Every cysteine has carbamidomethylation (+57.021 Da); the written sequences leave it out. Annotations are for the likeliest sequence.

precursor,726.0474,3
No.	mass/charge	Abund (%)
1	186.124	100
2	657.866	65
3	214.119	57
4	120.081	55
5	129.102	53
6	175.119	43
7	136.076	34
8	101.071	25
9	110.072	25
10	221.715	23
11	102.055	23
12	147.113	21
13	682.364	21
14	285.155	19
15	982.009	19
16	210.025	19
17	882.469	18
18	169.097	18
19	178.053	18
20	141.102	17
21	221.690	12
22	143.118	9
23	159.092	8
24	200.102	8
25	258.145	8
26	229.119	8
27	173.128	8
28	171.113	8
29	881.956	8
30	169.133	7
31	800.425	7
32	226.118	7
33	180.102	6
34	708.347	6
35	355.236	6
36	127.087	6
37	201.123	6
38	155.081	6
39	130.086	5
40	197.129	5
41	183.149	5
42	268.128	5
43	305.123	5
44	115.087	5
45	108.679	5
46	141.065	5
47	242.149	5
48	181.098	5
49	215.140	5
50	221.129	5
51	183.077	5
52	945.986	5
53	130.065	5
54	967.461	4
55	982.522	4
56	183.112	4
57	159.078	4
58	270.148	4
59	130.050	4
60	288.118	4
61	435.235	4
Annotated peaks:
| m/z | ion |
|---|---|
| 101.071 | immonium Q |
| 136.076 | immonium Y |
| 175.119 | y1 |
| 186.124 | a2 |
| 214.119 | b2 |
| 268.128 | b3-NH3 |
| 285.155 | b3 |
| 657.866 | y11++ |
| 800.425 | y14++ |
| 881.956 | y15++ |
| 945.986 | y16++ |
Rank 1: NVAQYGLDPATRYPNLNLR isolated at M+1
Estimated confidence: moderate
Other candidates: NVAQ(deam)YGLDPATRYPNLNLR (very weak)
Source protein: [F-actin]-monooxygenase MICAL1 (MICAL1, Q8TDZ2)
Residues: 454-472
Species: Homo sapiens
Observed mass: 2175.120 Da (M+1 peak)

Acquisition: This one is from Homo sapiens. The sample: material: colon tissue; method: LC-MS/MS, Q Exactive HF. The protein sample was treated with trypsin for digestion. Precursors were fragmented using HCD.